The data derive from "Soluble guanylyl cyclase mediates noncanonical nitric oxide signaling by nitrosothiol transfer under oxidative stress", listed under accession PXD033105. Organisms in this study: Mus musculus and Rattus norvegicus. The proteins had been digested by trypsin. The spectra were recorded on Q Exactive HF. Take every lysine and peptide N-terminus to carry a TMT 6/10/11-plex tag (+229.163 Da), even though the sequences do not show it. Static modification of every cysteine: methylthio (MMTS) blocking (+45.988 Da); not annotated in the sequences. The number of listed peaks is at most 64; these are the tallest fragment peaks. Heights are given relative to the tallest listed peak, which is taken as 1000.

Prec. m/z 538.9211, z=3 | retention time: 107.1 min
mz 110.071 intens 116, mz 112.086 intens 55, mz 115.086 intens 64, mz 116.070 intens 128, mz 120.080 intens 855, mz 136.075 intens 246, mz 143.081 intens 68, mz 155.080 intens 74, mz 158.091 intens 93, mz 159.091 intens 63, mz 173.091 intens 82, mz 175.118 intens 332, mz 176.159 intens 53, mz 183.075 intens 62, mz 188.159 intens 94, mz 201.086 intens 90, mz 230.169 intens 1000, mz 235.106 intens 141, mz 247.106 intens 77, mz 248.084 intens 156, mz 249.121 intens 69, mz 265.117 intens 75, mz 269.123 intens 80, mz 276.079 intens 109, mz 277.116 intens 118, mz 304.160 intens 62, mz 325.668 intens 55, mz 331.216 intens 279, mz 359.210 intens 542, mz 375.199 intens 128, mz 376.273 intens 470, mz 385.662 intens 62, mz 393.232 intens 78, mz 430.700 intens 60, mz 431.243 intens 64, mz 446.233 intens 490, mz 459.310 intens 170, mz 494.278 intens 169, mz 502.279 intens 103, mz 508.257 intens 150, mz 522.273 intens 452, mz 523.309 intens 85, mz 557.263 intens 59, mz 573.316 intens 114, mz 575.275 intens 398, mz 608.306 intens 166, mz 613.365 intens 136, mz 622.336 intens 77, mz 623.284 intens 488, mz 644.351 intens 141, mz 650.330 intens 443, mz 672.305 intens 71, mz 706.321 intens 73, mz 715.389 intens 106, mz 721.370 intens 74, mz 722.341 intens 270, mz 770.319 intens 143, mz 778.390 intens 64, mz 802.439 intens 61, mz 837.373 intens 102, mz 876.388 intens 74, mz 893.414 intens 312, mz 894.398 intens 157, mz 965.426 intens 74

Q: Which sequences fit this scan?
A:
1. EYQAGDFEAAER (0.99)

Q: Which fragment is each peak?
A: {"immonium R-NH3": 112.086, "int(AA-CO)": 115.086, "immonium F": 120.080, "immonium Y": 136.075, "int(AA)": 143.081, "y1-NH3": 158.091, "int(EA-CO)": 173.091, "y1": 175.118, "int(EA-H2O)": 183.075, "int(EA)": 201.086, "cleaved tag": 230.169, "int(FE-CO)": 249.121, "int(FE)": 277.116, "y2": 304.160, "a1": 331.216, "b1": 359.210, "y3": 375.199, "y4": 446.233, "a2": 494.278, "b2": 522.273, "y5-H2O": 557.263, "y5": 575.275, "a3": 622.336, "b3": 650.330, "b4": 721.370, "y6": 722.341, "b5": 778.390, "y7": 837.373, "b6-NH3": 876.388, "b6": 893.414, "y8": 894.398, "y9": 965.426}

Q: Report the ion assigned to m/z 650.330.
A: m/z: 650.330 | Ion: b3 | Description: the first 3 residues (EYQ), charge 1+

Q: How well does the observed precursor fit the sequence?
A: Calculated m/z: 538.9248; error: -6.8 ppm.